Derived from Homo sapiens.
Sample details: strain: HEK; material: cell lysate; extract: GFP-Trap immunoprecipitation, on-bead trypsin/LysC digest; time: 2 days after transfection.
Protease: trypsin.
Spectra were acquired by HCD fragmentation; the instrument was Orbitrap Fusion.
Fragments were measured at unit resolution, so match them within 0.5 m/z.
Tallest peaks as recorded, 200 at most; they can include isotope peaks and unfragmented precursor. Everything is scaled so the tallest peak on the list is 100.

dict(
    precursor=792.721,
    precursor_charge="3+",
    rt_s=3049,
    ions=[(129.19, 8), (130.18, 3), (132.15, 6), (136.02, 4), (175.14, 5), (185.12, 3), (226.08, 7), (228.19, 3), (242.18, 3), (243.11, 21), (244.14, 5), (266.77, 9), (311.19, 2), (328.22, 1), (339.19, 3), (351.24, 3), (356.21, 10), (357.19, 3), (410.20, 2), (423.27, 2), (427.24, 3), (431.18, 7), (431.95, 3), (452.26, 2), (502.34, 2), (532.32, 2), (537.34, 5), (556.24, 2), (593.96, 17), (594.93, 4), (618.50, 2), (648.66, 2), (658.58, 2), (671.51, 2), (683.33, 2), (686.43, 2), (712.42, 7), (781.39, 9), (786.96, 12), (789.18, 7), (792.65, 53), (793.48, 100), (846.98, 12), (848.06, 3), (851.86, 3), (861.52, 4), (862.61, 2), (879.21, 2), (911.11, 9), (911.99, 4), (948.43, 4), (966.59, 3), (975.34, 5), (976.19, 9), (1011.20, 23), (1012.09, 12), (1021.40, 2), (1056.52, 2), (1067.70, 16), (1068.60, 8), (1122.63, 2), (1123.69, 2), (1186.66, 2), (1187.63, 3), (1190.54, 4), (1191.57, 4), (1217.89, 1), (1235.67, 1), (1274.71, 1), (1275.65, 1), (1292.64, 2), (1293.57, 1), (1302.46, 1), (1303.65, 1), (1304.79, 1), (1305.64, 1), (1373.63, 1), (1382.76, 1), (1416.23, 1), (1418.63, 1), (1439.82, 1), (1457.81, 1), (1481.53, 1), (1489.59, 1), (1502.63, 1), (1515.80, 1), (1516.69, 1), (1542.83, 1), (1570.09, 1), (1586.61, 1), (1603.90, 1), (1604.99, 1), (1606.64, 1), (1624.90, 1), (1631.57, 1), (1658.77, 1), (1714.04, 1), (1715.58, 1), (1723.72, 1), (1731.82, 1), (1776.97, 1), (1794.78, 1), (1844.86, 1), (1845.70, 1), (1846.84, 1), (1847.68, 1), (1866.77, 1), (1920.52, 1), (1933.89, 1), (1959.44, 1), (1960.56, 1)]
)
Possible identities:
1. NQLAEKDEFDIPDLTDNSRR	secure, 99%
PTMs: none
Elemental formula: C99H158N30O38
Calculated mass: 2375.1353 Da
Source protein: Serine/threonine-protein kinase MRCK gamma (CDC42BPG, Q6DT37)
Residues: 1380-1399
Protein's organism: Homo sapiens
Neutral mass: 2375.141 Da
Peak annotations: 175.14: y1 | 532.32: y4 | 266.77: y4 2+ | 861.52: y7 | 431.18: y7 2+ | 537.34: y9 2+ | 1186.66: y10 | 593.96: y10 2+ | 789.18: y13 2+ | 846.98: y14 2+ | 911.11: y15 2+ | 975.34: y16 2+ | 1011.20: y17 2+ | 1067.70: y18 2+ | 712.42: y18 3+ | 243.11: b2 | 356.21: b3 | 427.24: b4 | 556.24: b5 | 1190.54: b10 | 1303.65: b11 | 1515.80: b13 | 1844.86: b16 | 1056.52: y9-NH3 | 966.59: y16-H2O 2+ | 1122.63: y19-H2O 2+ | 226.08: b2-NH3 | 339.19: b3-NH3 | 410.20: b4-NH3 | 781.39: b7-H2O | 1382.76: b12-H2O | 328.22: a3 | 786.96: precursor-H2O 3+ | 357.19: b3 isotope | 862.61: y7 isotope | 1191.57: b10 isotope | 1516.69: b13 isotope | 1845.70: b16 isotope